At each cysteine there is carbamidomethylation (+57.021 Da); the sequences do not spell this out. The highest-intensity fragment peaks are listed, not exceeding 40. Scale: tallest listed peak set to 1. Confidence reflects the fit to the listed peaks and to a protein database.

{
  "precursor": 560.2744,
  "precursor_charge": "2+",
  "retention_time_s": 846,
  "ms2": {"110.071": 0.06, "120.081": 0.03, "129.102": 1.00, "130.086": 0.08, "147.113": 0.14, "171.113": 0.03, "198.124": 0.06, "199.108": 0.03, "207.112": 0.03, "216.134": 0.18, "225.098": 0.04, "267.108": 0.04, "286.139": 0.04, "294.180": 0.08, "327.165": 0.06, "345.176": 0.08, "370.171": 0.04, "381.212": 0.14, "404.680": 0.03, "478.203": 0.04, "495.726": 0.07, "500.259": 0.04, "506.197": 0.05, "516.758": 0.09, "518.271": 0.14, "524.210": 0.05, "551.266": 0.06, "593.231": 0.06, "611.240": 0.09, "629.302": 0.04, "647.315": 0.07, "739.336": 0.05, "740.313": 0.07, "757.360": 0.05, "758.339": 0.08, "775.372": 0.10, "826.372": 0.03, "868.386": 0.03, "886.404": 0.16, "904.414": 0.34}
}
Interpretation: SKEQEHSFK
Reliability: 0.99
Runners-up: none
Theoretical neutral mass: 1118.5356 Da
Matched intensity: 87%
Precursor neutral mass: 1118.534 Da
Stretches of unproven order: none
Explained peaks:
| m/z | ion |
|---|---|
| 110.071 | immonium H |
| 120.081 | immonium F |
| 129.102 | y1-H2O+ |
| 130.086 | y1-NH3+ |
| 147.113 | y1+ |
| 198.124 | b2-H2O+ |
| 199.108 | b2-NH3+ |
| 216.134 | b2+ |
| 225.098 | int(HS) |
| 267.108 | int(EH) |
| 294.180 | y2+ |
| 327.165 | b3-H2O+ |
| 345.176 | b3+ |
| 370.171 | b6++ |
| 381.212 | y3+ |
| 404.680 | b7-H2O++ |
| 500.259 | y4-H2O+ |
| 516.758 | y8++ |
| 518.271 | y4+ |
| 524.210 | int(EQEH) |
| 551.266 | prec-H2O++ |
| 629.302 | y5-H2O+ |
| 647.315 | y5+ |
| 739.336 | b6+ |
| 757.360 | y6-H2O+ |
| 758.339 | y6-NH3+ |
| 775.372 | y6+ |
| 826.372 | b7+ |
| 886.404 | y7-H2O+ |
| 904.414 | y7+ |

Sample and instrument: Conditions of this sample: run type: standard. The experiment used HCD for fragmentation. These are synthetic peptides, not a digest.